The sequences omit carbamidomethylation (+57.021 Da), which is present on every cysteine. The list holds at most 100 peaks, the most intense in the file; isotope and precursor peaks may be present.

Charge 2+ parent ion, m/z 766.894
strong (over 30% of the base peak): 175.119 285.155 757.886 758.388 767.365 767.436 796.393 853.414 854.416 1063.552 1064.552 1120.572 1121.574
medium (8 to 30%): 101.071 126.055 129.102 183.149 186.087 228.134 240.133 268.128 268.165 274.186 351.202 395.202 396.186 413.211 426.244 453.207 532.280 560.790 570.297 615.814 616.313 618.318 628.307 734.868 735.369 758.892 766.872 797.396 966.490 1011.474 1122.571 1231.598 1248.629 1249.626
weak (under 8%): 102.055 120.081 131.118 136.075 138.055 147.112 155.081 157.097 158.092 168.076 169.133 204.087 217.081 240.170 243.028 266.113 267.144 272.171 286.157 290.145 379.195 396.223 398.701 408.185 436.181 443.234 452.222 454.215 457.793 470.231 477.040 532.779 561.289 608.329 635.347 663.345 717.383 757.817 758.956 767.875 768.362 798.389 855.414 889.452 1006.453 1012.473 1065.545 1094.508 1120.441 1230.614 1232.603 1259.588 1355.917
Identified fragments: 175.119: y1+; 272.171: y2+; 426.244: y4+; 570.297: y6+; 796.393: y8+; 398.701: y8++; 853.414: y9+; 966.490: y10+; 1063.552: y11+; 532.280: y11++; 1120.572: y12+; 560.790: y12++; 1248.629: y13+; 186.087: b2+; 285.155: b3+; 413.211: b4+; 470.231: b5+; 1230.614: y13-H2O+; 1231.598: y13-NH3+; 615.814: y13-H2O++; 168.076: b2-H2O+; 267.144: b3-H2O+; 268.128: b3-NH3+; 395.202: b4-H2O+; 396.186: b4-NH3+; 452.222: b5-H2O+; 453.207: b5-NH3+; 663.345: b7-NH3+; 101.071: a1+; 158.092: a2+; 757.886: p-H2O++; 129.102: int(GV-CO); 155.081: int(GP); 157.097: int(GV); 228.134: int(VQ); 268.165: int(GPI); 396.223: int(QGPI); 286.157: b3+ iso1; 454.215: b5-NH3+ iso1; 532.779: y11++ iso1; 561.289: y12++ iso1; 758.388: p-H2O++ iso1; 758.892: p-H2O++ iso2; 797.396: y8+ iso1; 854.416: y9+ iso1; 855.414: y9+ iso2; 1064.552: y11+ iso1; 1121.574: y12+ iso1; 1122.571: y12+ iso2; 1232.603: y13-NH3+ iso1; 1249.626: y13+ iso1
Call: QGVQGPIGPQ[+0.9840]GSPGPR
Conf.: 0.98
Mods: deamidation on Q10
Molecular formula: C65H105N21O22
Matched intensity: 70%
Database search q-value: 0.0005
Source protein: Thrombospondin-type laminin G domain and EAR repeat-containing protein (TSPEAR, A0A2B4SEF1)
Position in protein: 63-78

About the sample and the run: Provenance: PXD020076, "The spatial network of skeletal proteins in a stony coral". In terms of species, the sample is from Stylophora pistillata. The study maps spatial protein–protein interactions among the organic matrix proteins embedded in the skeleton of the stony coral Stylophora pistillata. Cleaned, powdered skeleton was chemically cross-linked with BS3, then decalcified in EDTA, giving EDTA-soluble and EDTA-insoluble protein fractions. Cross-linked peptides were identified by tandem mass spectrometry to build interaction networks. Sample conditions: material: skeleton (cleaned skeletal powder); treatment: BS3 cross-linking; extract: EDTA-insoluble skeletal organic matrix. Proteolysis was carried out with trypsin. The instrument used was Q Exactive HF.